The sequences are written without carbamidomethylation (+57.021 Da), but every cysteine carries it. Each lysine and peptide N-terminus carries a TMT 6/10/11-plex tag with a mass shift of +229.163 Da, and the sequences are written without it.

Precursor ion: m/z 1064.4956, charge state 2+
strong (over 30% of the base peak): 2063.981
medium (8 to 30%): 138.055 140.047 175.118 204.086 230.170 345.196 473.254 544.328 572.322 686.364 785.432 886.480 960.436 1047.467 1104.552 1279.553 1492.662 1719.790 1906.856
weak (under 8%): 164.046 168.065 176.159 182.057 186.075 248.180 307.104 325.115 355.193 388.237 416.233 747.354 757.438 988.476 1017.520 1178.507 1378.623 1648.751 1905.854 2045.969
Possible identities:
1. DAGVNVTMSPAQM(ox)GSMMR	0.35
2. DAGVNVTMSPAQMGSM(ox)MR	0.30
3. DAGVNVTMSPAQMGSMM(ox)R	0.30
The site of the modification is ambiguous.
Source protein: Succinate--CoA ligase [ADP/GDP-forming] subunit alpha, mitochondrial (NEMVEDRAFT_v1g246109, A7SLY9)
Species: Nematostella vectensis
Explained peaks, assuming the first: 175.118 [y1 +R] | 345.196 [b1 +D] | 416.233 [b2 +A] | 473.254 [b3 +G] | 572.322 [b4 +V] | 686.364 [b5 +N] | 785.432 [b6 +V] | 886.480 [b7 +T] | 1017.520 [b8 +M] | 1104.552 [b9 +S] | 960.436 [y9-CH4SO] | 1047.467 [y10-CH4SO] | 1178.507 [y11-CH4SO] | 1279.553 [y12-CH4SO] | 1378.623 [y13-CH4SO] | 1492.662 [y14-CH4SO] | 1648.751 [y16-CH4SO] | 1719.790 [y17-CH4SO] | 388.237 [a2] | 544.328 [a4] | 757.438 [a6] | 230.170 [tag ion]

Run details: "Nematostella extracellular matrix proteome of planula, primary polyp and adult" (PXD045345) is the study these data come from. Sampled organism(s): Nematostella vectensis. Sample conditions: material: decellularized mesoglea (extracellular matrix). The digestion used trypsin. Spectra were acquired on Q Exactive.